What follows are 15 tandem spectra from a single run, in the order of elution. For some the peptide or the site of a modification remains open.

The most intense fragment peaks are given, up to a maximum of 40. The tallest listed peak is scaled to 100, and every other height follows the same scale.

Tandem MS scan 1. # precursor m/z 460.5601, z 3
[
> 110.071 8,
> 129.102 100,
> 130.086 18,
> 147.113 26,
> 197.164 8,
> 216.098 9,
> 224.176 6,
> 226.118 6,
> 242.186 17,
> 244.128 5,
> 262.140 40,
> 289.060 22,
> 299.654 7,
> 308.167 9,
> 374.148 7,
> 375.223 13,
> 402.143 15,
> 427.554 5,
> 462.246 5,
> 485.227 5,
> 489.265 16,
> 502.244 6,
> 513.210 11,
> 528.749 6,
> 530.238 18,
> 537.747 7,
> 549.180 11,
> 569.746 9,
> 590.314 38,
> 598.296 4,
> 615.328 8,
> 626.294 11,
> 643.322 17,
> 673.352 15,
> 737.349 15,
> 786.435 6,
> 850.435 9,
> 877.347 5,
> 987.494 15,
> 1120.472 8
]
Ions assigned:
mz,ion
129.102,y1-H2O
262.140,y2
590.314,y5
147.113,y1
289.060,int(C[Trioxidation]H)
130.086,y1-NH3
530.238,b4
643.322,b5
242.186,b2
489.265,y4
673.352,y6-CH4SO
737.349,y6
402.143,int(LC[Trioxidation]H)
987.494,y8
375.223,y3
549.180,int(C[Trioxidation]HLM[Oxidation])
513.210,b4-NH3
626.294,y10 2+
569.746,y9 2+
850.435,y7
216.098,int(TN)
1120.472,y9-H2O
110.071,immonium H
615.328,a5
537.747,y9-CH4SO 2+
786.435,y7-CH4SO
502.244,a4
224.176,b2-H2O
244.128,y2-H2O
Assignment: KLC[Trioxidation]HLM[Oxidation]TNIDK (prob. 0.90)
Calculated monoisotopic mass: 1378.6585 Da | Bond coverage: 10 of 10 | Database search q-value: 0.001

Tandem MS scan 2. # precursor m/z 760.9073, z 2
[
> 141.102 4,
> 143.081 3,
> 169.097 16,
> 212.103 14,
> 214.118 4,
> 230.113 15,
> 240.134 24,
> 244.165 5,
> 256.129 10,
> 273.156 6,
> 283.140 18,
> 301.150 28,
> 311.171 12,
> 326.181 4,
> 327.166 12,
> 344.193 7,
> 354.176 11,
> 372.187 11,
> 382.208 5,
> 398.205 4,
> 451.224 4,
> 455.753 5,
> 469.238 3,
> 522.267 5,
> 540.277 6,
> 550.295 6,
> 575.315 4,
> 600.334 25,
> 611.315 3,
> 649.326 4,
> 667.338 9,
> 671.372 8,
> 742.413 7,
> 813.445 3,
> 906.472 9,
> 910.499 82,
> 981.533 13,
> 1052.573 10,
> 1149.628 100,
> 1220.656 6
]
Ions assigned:
mz,ion
1149.628,y13
910.499,y10
301.150,b4
600.334,y6
240.134,int(AAP)
283.140,b4-H2O
169.097,int(AP)
230.113,b3
212.103,b3-H2O
981.533,y11
311.171,int(AAAP)
354.176,b5-H2O
372.187,b5
256.129,int(SAP)
1052.573,y12
671.372,y7
742.413,y8
344.193,a5
1220.656,y14
273.156,a4
540.277,b7
455.753,y10 2+
522.267,b7-H2O
244.165,y2
575.315,y13 2+
214.118,int(AAA)
141.102,int(AP-CO)
451.224,b6-H2O
469.238,b6
813.445,y9
143.081,int(AA)
611.315,b8
Assignment: ASAAAPAAPAAAPTSAPK (prob. 0.99)
Calculated monoisotopic mass: 1519.7995 Da | Bond coverage: 11 of 17 | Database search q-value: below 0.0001

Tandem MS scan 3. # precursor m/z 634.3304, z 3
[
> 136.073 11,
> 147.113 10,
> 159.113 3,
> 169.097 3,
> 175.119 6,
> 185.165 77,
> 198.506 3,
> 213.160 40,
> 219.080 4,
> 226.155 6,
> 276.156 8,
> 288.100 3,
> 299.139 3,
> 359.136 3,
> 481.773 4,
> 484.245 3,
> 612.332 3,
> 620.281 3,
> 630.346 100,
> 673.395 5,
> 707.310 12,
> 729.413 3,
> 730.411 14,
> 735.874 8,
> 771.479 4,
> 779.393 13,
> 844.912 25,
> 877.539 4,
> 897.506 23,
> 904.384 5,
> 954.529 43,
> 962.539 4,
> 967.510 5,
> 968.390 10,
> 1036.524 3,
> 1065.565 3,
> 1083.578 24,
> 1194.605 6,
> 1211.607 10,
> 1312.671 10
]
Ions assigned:
mz,ion
630.346,y5
185.165,a2
954.529,y9
213.160,b2
844.912,y16 2+
1083.578,y10
897.506,y8
779.393,y15 2+
147.113,y1
1312.671,y12
276.156,y2
735.874,y14 2+
1194.605,y11-NH3
226.155,int(PK)
219.080,int(MS)
612.332,y5-H2O
729.413,y6
1065.565,y10-H2O
169.097,int(PA)
Assignment: IVMSSATQEGPAVPKEEK (prob. 0.99)
Calculated monoisotopic mass: 1899.9612 Da | Bond coverage: 11 of 17 | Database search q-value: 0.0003

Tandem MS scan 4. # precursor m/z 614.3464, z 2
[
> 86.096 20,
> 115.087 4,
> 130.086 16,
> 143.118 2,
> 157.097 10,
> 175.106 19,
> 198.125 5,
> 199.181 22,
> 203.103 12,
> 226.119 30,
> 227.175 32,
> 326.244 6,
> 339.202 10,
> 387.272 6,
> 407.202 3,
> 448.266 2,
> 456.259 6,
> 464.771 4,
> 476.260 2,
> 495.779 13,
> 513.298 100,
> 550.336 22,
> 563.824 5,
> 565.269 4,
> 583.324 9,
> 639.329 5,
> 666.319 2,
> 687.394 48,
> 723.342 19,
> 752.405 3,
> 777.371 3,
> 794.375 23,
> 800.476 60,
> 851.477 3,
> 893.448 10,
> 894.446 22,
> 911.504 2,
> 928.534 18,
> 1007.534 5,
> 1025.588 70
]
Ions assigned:
mz,ion
513.298,y8 2+
1025.588,y8
800.476,y6
687.394,y5
226.119,int(PQ)
550.336,y4
86.096,immonium L/I
175.106,a2
928.534,y7
203.103,b2
339.202,int(PQL)
456.259,y7-NH3 2+
387.272,y3
563.824,y9 2+
198.125,int(PQ-CO)
639.329,int(PQLHY)
464.771,y7 2+
752.405,int(PQLHYL)
476.260,int(PQLH)
911.504,y7-NH3
Assignment: TTPQLHYLVR (prob. 0.99)
Calculated monoisotopic mass: 1226.6772 Da | Bond coverage: 7 of 9 | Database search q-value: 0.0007

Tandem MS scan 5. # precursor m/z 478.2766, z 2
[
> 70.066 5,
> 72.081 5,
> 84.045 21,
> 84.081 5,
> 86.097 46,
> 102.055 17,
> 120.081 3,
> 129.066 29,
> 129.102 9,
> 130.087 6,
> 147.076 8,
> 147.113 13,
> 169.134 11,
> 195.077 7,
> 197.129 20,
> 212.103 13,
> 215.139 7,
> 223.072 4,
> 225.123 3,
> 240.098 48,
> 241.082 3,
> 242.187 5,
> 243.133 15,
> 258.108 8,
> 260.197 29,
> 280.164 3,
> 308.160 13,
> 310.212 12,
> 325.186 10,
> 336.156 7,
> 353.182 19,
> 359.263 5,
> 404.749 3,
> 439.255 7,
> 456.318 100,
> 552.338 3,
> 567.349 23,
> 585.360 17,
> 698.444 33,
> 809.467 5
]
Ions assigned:
mz,ion
456.318,y4
240.098,b2-H2O
86.097,immonium L/I
698.444,y6
260.197,y2
567.349,y5-H2O
84.045,immonium E-H2O
197.129,int(PV)
353.182,b3-H2O
102.055,a1
585.360,y5
243.133,int(LE)
147.113,y1
310.212,int(PVL)
169.134,int(PV-CO)
129.102,y1-H2O
258.108,b2
215.139,int(LE-CO)
439.255,int(LEPV)
130.087,y1-NH3
70.066,immonium P
242.187,y2-H2O
84.081,immonium K-NH3
72.081,immonium V
359.263,y3
225.123,int(LE-H2O)
241.082,b2-NH3
404.749,y7-H2O 2+
Assignment: EQLEPVLK (prob. 0.99)
Calculated monoisotopic mass: 954.5386 Da | Bond coverage: 6 of 7 | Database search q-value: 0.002

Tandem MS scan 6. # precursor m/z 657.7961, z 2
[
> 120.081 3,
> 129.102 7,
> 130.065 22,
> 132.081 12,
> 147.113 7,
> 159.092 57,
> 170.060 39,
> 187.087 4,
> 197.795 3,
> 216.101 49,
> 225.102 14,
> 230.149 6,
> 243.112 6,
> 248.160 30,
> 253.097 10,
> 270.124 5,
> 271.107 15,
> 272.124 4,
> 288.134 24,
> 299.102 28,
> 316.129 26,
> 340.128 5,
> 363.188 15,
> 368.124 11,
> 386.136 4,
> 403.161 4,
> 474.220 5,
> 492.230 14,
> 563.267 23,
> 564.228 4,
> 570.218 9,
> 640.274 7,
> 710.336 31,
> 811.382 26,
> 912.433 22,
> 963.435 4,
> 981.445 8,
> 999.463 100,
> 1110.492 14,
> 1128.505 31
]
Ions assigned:
mz,ion
999.463,y9
159.092,immonium W
1128.505,y10
710.336,y6
248.160,y2
811.382,y7
316.129,b2
288.134,a2
563.267,y5
912.433,y8
363.188,y3
1110.492,y10-H2O
492.230,y4
981.445,y9-H2O
129.102,y1-H2O
147.113,y1
230.149,y2-H2O
474.220,y4-H2O
403.161,b3
120.081,immonium F
Assignment: WESTTFAEDTK (prob. 0.99)
Calculated monoisotopic mass: 1313.5776 Da | Bond coverage: 10 of 10 | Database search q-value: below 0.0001

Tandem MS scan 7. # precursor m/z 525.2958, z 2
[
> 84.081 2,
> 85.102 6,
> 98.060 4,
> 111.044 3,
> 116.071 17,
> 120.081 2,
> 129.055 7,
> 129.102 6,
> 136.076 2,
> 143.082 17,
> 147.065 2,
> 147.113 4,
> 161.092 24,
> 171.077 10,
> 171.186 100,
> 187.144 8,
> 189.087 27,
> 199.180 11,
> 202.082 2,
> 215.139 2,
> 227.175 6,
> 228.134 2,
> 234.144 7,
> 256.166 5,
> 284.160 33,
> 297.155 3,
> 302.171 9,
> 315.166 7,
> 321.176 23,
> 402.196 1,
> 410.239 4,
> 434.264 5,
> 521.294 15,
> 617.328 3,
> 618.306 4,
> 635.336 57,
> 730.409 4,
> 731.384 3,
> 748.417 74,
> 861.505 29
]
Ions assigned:
mz,ion
748.417,y7
635.336,y6
284.160,b3-H2O
861.505,y8
189.087,b2
161.092,a2
321.176,y3
521.294,y5
199.180,int(IL-CO)
171.077,b2-H2O
302.171,b3
187.144,int(TI-CO)
315.166,int(LNS)
234.144,y2
227.175,int(IL)
129.102,y1-H2O
434.264,y4
618.306,y6-NH3
147.113,y1
730.409,y7-H2O
617.328,y6-H2O
297.155,int(LNS-H2O)
84.081,immonium K-NH3
228.134,int(LN)
215.139,int(TI)
202.082,int(NS)
402.196,int(NSLS)
Assignment: STILNSLSSK (prob. 0.99)
Calculated monoisotopic mass: 1048.5764 Da | Bond coverage: 8 of 9 | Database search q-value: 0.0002

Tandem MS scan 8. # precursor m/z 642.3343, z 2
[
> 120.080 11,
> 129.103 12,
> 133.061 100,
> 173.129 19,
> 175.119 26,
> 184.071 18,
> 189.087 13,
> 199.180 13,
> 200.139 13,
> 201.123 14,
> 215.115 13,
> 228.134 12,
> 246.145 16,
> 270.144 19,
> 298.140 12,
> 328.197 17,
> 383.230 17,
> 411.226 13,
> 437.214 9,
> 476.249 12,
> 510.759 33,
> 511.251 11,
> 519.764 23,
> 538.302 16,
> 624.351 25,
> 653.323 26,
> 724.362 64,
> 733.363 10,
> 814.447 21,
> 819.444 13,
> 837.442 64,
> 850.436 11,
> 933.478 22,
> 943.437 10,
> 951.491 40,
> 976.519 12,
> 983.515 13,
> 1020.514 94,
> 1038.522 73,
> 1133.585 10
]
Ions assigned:
mz,ion
133.061,y1
1020.514,b10-H2O
1038.522,b10
837.442,b8
724.362,b7
951.491,b9
510.759,b10-H2O 2+
653.323,b6
519.764,b10 2+
933.478,b9-H2O
173.129,int(SI-CO)
270.144,b3-H2O
383.230,b4-H2O
538.302,b5
246.145,y2
201.123,int(SI)
819.444,b8-H2O
189.087,b2
476.249,b9 2+
228.134,y2-H2O
511.251,b10-NH3 2+
1133.585,b11-H2O
437.214,int(LHDA)
Assignment: TSVLHDALNSIN (prob. 0.99)
Calculated monoisotopic mass: 1282.6517 Da | Bond coverage: 8 of 11 | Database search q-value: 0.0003

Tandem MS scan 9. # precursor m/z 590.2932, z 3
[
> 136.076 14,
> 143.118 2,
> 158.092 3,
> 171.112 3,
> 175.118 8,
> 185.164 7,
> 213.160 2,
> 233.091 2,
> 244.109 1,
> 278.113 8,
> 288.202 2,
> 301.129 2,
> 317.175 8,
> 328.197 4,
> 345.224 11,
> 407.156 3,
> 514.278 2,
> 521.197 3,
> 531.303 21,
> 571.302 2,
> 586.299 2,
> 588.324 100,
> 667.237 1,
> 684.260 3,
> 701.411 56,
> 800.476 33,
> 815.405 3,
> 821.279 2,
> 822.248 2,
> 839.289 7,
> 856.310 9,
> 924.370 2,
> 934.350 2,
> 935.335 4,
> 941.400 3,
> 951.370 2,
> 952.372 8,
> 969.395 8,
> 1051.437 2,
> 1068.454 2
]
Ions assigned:
mz,ion
588.324,y5
701.411,y6
800.476,y7
531.303,y4
136.076,immonium Y
345.224,y3
856.310,b7
952.372,b8-NH3
969.395,b8
278.113,b2
175.118,y1
185.164,int(IV-CO)
839.289,b7-NH3
328.197,y3-NH3
684.260,b5
941.400,a8
171.112,int(GI)
158.092,y1-NH3
407.156,int(YNE)
521.197,int(NYNE)
213.160,int(IV)
288.202,y2
301.129,int(GWG)
143.118,int(GI-CO)
1068.454,b9
514.278,y4-NH3
1051.437,b9-NH3
571.302,y5-NH3
667.237,b5-NH3
244.109,int(GW)
Assignment: YNYNEDGIVLGWGLR (prob. 0.99)
Calculated monoisotopic mass: 1767.8580 Da | Bond coverage: 10 of 14 | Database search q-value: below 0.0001

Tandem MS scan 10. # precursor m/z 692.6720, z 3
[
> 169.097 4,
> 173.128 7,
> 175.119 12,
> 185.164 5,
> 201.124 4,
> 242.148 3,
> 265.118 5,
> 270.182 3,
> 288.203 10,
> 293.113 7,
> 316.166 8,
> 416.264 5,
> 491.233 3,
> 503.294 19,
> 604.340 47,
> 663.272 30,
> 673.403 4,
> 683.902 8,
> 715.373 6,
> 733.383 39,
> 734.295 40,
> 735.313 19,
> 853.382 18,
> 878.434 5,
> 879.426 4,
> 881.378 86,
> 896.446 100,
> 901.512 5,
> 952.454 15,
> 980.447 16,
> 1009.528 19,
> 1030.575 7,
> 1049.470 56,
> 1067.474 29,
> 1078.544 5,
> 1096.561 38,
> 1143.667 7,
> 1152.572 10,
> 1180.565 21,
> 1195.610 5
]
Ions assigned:
mz,ion
896.446,y7
881.378,b7
1049.470,b9-H2O
604.340,y5
733.383,y6
1096.561,y9
663.272,b5
1067.474,b9
1180.565,b10
1009.528,y8
503.294,y4
853.382,a7
980.447,b8
952.454,a8
175.119,y1
1152.572,a10
288.203,y2
173.128,int(SL-CO)
293.113,int(YE)
715.373,y6-H2O
416.264,y3
878.434,y7-H2O
1078.544,y9-H2O
265.118,int(YE-CO)
879.426,y7-NH3
201.124,int(SL)
242.148,int(QI)
Assignment: RDEFDAFVSLYETSQIR (prob. 0.99)
Calculated monoisotopic mass: 2074.9960 Da | Bond coverage: 11 of 16 | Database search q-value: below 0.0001

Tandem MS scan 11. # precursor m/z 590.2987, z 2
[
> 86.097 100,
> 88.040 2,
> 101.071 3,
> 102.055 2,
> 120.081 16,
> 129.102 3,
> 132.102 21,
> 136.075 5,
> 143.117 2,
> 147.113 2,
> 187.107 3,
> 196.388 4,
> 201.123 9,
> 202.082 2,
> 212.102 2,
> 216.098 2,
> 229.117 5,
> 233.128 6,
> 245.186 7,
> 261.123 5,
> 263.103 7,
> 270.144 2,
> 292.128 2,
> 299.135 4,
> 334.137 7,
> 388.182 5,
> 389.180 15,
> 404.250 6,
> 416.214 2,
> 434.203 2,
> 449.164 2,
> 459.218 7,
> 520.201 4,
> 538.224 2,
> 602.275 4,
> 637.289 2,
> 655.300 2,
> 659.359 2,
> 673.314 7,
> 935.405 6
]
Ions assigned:
mz,ion
86.097,immonium L/I
132.102,y1
120.081,immonium F
201.123,int(DI-CO)
263.103,int(FD)
334.137,int(DAF)
673.314,b7
245.186,y2
935.405,b9
229.117,int(DI)
388.182,int(STQA)
602.275,b6
187.107,b2
101.071,immonium Q
416.214,b4
655.300,b7-H2O
449.164,int(DAFD)
88.040,immonium D
270.144,b3-H2O
Assignment: VSTQADAFDIL (prob. 0.99)
Calculated monoisotopic mass: 1178.5819 Da | Bond coverage: 6 of 10 | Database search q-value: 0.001

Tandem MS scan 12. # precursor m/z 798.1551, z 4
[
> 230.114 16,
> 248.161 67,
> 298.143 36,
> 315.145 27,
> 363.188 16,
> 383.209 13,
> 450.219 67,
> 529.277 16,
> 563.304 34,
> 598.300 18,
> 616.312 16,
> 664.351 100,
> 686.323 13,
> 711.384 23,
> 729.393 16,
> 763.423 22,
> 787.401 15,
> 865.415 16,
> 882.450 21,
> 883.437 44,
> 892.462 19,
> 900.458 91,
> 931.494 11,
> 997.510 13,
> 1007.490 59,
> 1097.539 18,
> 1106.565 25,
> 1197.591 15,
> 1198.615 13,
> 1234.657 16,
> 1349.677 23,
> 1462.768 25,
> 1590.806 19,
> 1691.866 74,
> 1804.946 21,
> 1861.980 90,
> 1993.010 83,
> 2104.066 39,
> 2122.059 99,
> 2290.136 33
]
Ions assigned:
mz,ion
664.351,y6
2122.059,y19
900.458,b8
1861.980,y17
1993.010,y18
1691.866,y15
450.219,y4
248.161,y2
1007.490,y9
883.437,b8-NH3
2104.066,y19-H2O
563.304,y5
2290.136,y21
315.145,int(WQ)
1106.565,y10
1462.768,y13
711.384,b6-H2O
1349.677,y12
763.423,y7
1804.946,y16
882.450,b8-H2O
1590.806,y14
892.462,y8
598.300,b5-H2O
363.188,y3
529.277,b4
729.393,b6
230.114,int(TQ)
1234.657,y11
616.312,b5
1197.591,b11
787.401,y14-NH3 2+
383.209,b3-H2O
997.510,b9
931.494,y17 2+
Assignment: LTWQSIGNPAEMGITQLN[Deamidated]KVDEVTISDTK (prob. 0.98)
Calculated monoisotopic mass: 3188.5911 Da | Bond coverage: 23 of 28 | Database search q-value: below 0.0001

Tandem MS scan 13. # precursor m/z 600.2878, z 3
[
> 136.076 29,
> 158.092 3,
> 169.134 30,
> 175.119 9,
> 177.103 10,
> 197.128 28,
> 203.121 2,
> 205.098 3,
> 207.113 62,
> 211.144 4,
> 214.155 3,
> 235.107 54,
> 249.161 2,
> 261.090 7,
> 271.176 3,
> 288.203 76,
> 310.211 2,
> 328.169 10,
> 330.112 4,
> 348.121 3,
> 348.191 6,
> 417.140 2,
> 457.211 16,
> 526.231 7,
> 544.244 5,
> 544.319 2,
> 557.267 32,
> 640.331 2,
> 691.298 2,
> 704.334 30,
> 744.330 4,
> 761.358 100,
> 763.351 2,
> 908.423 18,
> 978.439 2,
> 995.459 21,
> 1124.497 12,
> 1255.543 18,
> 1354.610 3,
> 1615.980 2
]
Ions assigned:
mz,ion
761.358,y7
288.203,y2
207.113,a2
235.107,b2
557.267,y5
169.134,int(PV-CO)
704.334,y6
136.076,immonium Y
197.128,int(PV)
995.459,y9
1255.543,y11
908.423,y8
457.211,int(PVME)
1124.497,y10
328.169,int(PVM)
177.103,int(FG-CO)
175.119,y1
261.090,int(ME)
348.191,b3
544.244,int(PVMES)
330.112,int(MES-H2O)
211.144,int(LP)
744.330,y7-NH3
158.092,y1-NH3
1354.610,y12
348.121,int(MES)
205.098,int(FG)
271.176,y2-NH3
310.211,int(LPV)
978.439,y9-NH3
417.140,int(FN[Ammonia-loss]GD)
Assignment: AYLPVMESFGFN[Ammonia-loss]GDLR (prob. 0.70)

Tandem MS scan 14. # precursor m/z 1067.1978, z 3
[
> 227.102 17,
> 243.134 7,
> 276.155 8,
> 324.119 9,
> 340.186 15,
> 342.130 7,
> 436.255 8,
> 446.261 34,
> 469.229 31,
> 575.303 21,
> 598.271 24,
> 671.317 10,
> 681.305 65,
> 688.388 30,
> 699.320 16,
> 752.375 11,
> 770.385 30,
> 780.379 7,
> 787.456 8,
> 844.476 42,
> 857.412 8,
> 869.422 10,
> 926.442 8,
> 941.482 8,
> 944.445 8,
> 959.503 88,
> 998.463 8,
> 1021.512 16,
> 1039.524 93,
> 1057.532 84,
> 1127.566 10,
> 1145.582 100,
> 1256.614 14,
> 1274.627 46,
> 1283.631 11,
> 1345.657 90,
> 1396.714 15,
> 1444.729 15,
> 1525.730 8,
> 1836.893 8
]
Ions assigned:
mz,ion
1145.582,y10
1039.524,b11-H2O
1345.657,y12
959.503,y9
1057.532,b11
1274.627,y11
844.476,y8
446.261,y4
469.229,int(PELE)
688.388,y6
770.385,b8
598.271,int(PELEE)
575.303,y5
227.102,int(PE)
699.320,int(PELEET)
340.186,int(IPE)
1444.729,y13
1396.714,b14
1256.614,y11-H2O
1283.631,b13
752.375,b8-H2O
1127.566,y10-H2O
671.317,b7
276.155,y2
787.456,y7
436.255,b5-H2O
1836.893,b18-H2O
926.442,b10-H2O
857.412,b9
944.445,b10
243.134,int(EL)
Assignment: VGPTVC[Carbamidomethyl]GVSSIPELEETVAEWN[Deamidated]GVLEGLEK (prob. 0.99)
Calculated monoisotopic mass: 3198.5642 Da | Bond coverage: 18 of 29 | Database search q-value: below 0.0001

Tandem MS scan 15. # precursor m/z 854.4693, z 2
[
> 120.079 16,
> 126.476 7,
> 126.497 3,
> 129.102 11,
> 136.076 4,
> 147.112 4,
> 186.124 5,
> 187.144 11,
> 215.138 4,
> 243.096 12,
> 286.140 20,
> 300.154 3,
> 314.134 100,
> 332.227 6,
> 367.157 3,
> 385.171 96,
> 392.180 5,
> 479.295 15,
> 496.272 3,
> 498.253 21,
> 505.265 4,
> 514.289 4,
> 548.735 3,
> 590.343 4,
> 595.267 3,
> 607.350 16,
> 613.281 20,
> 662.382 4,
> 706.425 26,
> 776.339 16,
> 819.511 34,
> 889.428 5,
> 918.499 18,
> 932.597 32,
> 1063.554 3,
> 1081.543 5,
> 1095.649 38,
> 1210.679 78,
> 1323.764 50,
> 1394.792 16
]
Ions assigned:
mz,ion
314.134,b3
385.171,b4
1210.679,y10
1323.764,y11
1095.649,y9
819.511,y7
932.597,y8
706.425,y6
498.253,b5
613.281,b6
286.140,a3
776.339,b7
1394.792,y12
120.079,immonium F
607.350,y5
479.295,y4
243.096,b2
129.102,y1-H2O
332.227,y3
889.428,b8
392.180,int(LDY)
186.124,int(GK)
505.265,int(LDYL)
147.112,y1
662.382,y11 2+
136.076,immonium Y
595.267,b6-H2O
367.157,b4-H2O
300.154,int(ALD)
Assignment: [Formyl]-VDAALDYLLVQFGKK (prob. 0.90)
Calculated monoisotopic mass: 1706.9243 Da | Bond coverage: 12 of 14 | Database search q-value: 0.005

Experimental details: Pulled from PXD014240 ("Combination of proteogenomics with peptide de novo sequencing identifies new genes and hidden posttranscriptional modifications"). The sample originates from Sordaria macrospora. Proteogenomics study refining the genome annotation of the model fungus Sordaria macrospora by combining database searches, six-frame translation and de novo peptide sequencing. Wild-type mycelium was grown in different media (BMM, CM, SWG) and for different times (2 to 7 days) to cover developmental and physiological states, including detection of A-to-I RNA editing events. Proteins were digested with trypsin.